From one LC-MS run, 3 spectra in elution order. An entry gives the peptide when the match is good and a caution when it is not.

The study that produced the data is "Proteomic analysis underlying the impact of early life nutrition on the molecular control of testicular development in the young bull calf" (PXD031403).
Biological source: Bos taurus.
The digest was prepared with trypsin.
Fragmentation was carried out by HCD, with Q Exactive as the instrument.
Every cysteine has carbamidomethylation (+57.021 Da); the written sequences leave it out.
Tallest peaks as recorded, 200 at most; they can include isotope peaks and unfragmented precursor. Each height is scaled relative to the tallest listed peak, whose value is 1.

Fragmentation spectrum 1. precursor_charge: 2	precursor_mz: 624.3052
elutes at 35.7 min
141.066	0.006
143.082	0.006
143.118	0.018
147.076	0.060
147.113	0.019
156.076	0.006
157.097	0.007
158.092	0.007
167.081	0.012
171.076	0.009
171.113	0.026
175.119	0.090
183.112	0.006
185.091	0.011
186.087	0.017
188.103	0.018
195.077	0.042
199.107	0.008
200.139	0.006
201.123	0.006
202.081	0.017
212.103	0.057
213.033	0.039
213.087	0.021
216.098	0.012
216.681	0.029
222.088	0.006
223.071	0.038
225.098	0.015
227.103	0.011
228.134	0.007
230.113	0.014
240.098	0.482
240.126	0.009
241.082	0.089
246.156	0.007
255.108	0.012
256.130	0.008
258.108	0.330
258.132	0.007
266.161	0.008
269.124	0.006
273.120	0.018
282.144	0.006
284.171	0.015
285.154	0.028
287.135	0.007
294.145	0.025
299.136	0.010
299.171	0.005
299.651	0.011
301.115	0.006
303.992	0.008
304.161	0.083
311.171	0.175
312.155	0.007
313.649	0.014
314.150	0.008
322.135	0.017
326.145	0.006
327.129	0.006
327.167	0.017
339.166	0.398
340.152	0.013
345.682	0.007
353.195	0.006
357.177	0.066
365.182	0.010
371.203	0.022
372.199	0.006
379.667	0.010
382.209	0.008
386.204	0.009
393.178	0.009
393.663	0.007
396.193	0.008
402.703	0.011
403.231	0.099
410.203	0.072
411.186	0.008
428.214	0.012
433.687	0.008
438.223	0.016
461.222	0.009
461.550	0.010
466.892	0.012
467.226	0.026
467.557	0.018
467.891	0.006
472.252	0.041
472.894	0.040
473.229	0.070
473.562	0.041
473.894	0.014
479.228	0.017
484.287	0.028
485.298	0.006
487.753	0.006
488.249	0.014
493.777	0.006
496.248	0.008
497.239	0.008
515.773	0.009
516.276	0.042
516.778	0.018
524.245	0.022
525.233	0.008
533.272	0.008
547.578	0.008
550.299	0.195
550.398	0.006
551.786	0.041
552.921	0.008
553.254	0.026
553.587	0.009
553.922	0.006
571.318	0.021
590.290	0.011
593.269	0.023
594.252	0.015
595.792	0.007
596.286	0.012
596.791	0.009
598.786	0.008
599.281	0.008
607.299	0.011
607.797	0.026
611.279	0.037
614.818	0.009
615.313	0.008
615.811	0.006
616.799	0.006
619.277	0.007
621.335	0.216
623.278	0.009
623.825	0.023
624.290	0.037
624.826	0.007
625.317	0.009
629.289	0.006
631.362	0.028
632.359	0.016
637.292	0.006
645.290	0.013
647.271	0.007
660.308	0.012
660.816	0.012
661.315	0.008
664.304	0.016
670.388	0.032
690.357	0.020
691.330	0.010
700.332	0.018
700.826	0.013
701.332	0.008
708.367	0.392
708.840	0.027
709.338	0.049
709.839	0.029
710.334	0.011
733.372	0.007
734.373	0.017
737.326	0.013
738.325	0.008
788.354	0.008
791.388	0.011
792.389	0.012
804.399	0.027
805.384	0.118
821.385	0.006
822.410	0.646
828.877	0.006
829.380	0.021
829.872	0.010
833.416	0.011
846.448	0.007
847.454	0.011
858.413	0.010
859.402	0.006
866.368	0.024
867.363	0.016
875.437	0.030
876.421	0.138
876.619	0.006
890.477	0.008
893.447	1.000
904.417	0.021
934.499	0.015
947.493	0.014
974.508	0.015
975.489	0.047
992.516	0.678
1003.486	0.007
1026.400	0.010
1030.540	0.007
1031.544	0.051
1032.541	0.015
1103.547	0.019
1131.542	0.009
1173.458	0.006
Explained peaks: {"175.119": "y1 +R", "246.156": "y2 +A", "472.252": "y4 +PE", "571.318": "y5 +V", "670.388": "y6 +V", "890.477": "y8 +GY", "947.493": "y9 +G", "186.087": "b3 +AGG", "301.115": "b4 +D", "158.092": "a3", "273.120": "a4"}
Best match: AGGDGGYVVPEAR
Match probability: 75%
Not ruled out: none
Observed mass: 1246.596 Da

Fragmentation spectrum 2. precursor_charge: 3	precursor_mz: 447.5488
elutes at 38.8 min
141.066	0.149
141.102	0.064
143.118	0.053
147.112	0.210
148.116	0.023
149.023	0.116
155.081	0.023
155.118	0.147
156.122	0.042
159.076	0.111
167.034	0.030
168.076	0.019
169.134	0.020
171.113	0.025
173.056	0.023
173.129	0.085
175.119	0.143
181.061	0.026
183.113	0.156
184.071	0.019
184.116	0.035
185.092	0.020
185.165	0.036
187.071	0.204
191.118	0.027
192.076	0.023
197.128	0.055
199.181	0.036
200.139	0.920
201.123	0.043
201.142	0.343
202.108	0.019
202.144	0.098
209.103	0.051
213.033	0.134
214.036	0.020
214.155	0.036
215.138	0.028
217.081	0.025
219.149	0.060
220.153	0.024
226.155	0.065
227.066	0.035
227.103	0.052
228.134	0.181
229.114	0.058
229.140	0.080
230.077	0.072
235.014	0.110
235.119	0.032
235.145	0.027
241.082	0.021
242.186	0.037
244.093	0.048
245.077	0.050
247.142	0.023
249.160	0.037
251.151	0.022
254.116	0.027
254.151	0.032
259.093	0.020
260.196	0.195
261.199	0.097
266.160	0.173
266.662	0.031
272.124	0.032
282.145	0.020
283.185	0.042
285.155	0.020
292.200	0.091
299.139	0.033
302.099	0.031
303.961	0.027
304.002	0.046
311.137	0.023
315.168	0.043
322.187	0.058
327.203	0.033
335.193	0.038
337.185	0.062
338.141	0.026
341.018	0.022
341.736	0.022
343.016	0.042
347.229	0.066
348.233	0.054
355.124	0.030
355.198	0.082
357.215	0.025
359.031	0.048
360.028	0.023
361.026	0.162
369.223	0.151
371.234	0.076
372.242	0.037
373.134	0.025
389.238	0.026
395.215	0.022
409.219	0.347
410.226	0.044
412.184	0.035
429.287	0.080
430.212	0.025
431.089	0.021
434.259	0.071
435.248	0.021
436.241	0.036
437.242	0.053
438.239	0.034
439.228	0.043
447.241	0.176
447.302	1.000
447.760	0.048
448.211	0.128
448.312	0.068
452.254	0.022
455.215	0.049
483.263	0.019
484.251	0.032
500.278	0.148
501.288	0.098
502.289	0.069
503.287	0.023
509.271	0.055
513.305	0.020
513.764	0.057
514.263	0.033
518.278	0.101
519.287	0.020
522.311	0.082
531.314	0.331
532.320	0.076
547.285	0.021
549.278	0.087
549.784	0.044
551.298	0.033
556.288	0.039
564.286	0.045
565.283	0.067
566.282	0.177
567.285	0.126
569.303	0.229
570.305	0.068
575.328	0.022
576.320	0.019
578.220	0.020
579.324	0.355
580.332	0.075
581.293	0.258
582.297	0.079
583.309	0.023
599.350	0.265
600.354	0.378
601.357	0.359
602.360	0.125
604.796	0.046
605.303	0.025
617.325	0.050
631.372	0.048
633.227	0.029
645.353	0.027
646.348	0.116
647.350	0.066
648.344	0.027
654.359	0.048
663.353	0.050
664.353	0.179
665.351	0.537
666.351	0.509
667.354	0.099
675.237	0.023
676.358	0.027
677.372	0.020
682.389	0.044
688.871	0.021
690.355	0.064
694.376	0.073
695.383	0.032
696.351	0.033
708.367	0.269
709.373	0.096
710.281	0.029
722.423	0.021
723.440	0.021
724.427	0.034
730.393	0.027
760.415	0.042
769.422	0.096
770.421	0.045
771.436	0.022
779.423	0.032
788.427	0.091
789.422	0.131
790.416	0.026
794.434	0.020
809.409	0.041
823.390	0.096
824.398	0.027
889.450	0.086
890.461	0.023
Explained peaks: {"147.112": "y1 +K", "260.196": "y2 +L", "389.238": "y3 +E", "518.278": "y4 +E", "631.372": "y5 +L", "760.415": "y6 +E", "889.450": "y7 +E", "513.764": "y8++ +H", "549.278": "y9++ +A", "244.093": "b2 +DQ", "710.281": "b6", "412.184": "b7++ +L", "242.186": "y2-H2O", "371.234": "y3-H2O", "500.278": "y4-H2O", "604.796": "y10-NH3++", "227.066": "b2-NH3", "148.116": "y1 isotope", "514.263": "y8++ isotope", "549.784": "y9++ isotope", "605.303": "y10-NH3++ isotope", "890.461": "y7 isotope"}
Best match: DQAHEELEELK
Match probability: 90%
Not ruled out: none
Chemical formula: C56H89N15O23
Mass error: -0.7 ppm
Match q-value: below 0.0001
Observed mass: 1339.625 Da
Probable co-eluting peptide: ADEGISFR, charge 2, m/z 447.72; its peaks: y1 175.119, b2 187.071, y2 322.187, b4 373.134, y3 409.219, y5 579.324, y6 708.367

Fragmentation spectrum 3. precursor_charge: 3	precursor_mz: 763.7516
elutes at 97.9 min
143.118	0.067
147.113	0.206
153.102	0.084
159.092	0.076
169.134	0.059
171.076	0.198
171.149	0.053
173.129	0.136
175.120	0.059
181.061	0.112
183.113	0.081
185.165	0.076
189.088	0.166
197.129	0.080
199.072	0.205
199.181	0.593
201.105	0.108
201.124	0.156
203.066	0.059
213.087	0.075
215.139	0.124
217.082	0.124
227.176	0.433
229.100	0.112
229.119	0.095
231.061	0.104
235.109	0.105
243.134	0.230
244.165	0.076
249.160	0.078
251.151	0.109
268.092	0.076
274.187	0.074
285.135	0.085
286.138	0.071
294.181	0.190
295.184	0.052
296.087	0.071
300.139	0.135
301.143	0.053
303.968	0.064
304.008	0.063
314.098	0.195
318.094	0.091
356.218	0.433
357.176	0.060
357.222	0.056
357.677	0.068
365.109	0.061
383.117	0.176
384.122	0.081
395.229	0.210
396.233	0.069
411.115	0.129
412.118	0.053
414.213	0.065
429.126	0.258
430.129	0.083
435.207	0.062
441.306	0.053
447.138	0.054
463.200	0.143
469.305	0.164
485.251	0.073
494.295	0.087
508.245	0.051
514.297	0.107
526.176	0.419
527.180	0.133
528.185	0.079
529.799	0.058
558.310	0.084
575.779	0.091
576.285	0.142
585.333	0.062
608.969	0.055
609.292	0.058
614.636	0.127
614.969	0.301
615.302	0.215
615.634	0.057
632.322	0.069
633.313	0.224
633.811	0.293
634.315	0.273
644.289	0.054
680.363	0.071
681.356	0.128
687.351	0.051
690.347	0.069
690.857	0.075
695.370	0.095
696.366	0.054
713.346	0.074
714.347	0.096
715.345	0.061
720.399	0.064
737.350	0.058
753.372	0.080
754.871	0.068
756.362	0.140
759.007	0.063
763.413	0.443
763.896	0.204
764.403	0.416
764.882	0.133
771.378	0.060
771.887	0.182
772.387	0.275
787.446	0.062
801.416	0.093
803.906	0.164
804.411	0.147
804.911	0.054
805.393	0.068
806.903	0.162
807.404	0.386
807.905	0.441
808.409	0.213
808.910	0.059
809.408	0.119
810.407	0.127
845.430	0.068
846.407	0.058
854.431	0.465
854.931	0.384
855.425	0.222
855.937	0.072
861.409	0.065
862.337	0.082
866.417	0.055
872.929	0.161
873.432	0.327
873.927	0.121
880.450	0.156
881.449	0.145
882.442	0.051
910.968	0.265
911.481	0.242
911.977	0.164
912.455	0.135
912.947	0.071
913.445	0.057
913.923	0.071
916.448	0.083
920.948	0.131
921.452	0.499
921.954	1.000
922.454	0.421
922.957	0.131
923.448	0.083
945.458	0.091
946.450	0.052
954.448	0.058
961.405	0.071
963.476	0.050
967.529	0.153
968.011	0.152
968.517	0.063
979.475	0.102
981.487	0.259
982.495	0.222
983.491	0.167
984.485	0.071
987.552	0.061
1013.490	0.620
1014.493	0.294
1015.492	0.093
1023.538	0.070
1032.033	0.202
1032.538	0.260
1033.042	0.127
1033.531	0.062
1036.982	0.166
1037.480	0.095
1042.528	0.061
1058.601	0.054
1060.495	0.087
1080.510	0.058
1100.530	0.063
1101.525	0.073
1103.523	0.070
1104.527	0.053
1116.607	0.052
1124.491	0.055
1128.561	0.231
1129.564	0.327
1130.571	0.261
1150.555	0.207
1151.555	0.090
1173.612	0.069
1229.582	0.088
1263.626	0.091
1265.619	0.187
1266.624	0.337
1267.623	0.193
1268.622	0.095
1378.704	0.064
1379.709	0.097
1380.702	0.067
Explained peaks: {"147.113": "y1 +K", "514.297": "y5", "585.333": "y6 +A", "801.416": "y8 +SE", "916.448": "y9 +D", "1013.490": "y10 +P", "1150.555": "y11 +H", "575.779": "y11++", "1263.626": "y12 +L", "632.322": "y12++", "753.372": "y14++ +EI", "803.906": "y15++ +T", "854.431": "y16++ +T", "910.968": "y17++ +L", "967.529": "y18++ +L", "1032.033": "y19++ +E", "227.176": "b2 +LL", "356.218": "b3 +E", "469.305": "b4 +L", "845.430": "y16-H2O++", "1023.538": "y19-NH3++", "199.181": "a2", "441.306": "a4", "357.222": "b3 isotope", "804.411": "y15++ isotope", "804.911": "y15++ 2nd isotope", "854.931": "y16++ isotope", "855.425": "y16++ 2nd isotope", "1014.493": "y10 isotope", "1015.492": "y10 2nd isotope", "1032.538": "y19++ isotope", "1033.042": "y19++ 2nd isotope", "1151.555": "y11 isotope"}
Best match: LLELLTTEILHPDSEAPNGVK
Match probability: 99%
Not ruled out: none
Chemical formula: C102H169N25O34
Mass error: +2.9 ppm
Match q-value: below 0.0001
Observed mass: 2288.233 Da
Probable co-eluting peptide: ESDDPMAYIHFTAEGEVTFK, charge 3, m/z 763.01; its peaks: b2 217.082, y2 294.181, y3 395.229, b4 447.138, y4 494.295, y6 680.363, y7 809.408, y9 981.487, y10 1128.561, y11 1265.619, y12 1378.704